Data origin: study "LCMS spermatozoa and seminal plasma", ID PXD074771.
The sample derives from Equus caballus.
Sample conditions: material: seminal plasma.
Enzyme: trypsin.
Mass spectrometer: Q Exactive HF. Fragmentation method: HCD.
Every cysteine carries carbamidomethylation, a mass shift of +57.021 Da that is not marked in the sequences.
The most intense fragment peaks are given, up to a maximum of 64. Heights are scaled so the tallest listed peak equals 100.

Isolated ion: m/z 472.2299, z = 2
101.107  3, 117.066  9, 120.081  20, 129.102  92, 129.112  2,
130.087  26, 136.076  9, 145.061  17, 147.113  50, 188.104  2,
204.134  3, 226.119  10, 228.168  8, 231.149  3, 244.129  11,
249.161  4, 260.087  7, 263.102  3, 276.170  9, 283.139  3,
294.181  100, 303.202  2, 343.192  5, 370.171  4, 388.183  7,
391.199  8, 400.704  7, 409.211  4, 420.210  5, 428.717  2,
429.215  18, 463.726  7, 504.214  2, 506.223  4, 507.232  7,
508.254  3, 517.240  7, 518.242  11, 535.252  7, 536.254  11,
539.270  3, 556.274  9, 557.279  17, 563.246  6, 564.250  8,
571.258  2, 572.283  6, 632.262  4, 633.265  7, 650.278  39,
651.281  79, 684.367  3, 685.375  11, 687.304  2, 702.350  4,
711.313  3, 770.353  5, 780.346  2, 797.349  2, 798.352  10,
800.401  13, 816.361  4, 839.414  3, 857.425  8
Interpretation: SGDKFDFK (near certain)
Mods: none; Formula: C43H62N10O14; Calculated monoisotopic mass: 942.4447 Da; Explained intensity: 59%; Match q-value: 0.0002; Taxon: Equus caballus; Measured neutral mass: 942.445 Da
Interpreted peaks:
y2	294.181
y1-18	129.102
y1	147.113
b6	650.278
y1-17	130.087
imm(F)	120.081
b2	145.061
internal-DK	244.129
y2-18	276.170
a2	117.066
y4	556.274
y3-18	391.199
b5	535.252
b5-18	517.240
b3	260.087
b4	388.183
b6-18	632.262
y3	409.211
b4-18	370.171
internal-DKFD	506.223
y5	684.367
internal-FD	263.102
imm(K)	101.107
b7	797.349
y7^2	428.717